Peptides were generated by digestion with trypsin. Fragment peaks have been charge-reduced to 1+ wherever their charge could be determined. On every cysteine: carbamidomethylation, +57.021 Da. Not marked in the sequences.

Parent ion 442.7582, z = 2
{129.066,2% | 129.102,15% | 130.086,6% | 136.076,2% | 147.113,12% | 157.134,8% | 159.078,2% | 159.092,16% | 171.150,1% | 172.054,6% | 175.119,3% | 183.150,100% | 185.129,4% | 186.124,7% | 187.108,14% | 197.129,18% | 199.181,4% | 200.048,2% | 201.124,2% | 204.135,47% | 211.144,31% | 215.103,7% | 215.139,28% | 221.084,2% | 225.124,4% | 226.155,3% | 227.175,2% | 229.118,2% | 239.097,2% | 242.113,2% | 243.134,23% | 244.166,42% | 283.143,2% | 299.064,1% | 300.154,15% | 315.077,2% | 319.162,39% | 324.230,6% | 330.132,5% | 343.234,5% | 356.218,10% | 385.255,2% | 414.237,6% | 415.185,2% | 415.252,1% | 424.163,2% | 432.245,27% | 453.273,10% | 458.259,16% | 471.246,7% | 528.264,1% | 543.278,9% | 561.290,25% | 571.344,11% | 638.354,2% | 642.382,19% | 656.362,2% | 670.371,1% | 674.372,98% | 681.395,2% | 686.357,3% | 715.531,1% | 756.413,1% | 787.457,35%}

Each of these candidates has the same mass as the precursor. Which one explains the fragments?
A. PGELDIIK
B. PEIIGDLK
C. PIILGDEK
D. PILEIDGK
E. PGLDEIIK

Answer: D (PILEIDGK). The b and y ion matches total 2 for A, 4 for B, 6 for C, 10 for D and 2 for E.

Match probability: 99%
Assignments: 147.113 (y1), 204.135 (y2), 319.162 (y3), 432.245 (y4), 561.290 (y5), 674.372 (y6), 787.457 (y7), 211.144 (b2), 324.230 (b3), 453.273 (b4), 129.102 (y1-H2O), 130.086 (y1-NH3), 186.124 (y2-H2O), 187.108 (y2-NH3), 414.237 (y4-H2O), 543.278 (y5-H2O), 656.362 (y6-H2O), 183.150 (a2), 199.181 (int. IL-CO), 201.124 (int. ID-CO), 215.139 (int. LE-CO), 225.124 (int. LE-H2O), 227.175 (int. IL), 229.118 (int. ID), 243.134 (int. LE), 356.218 (int. ILE), 415.185 (int. EIDG), 471.246 (int. LEID)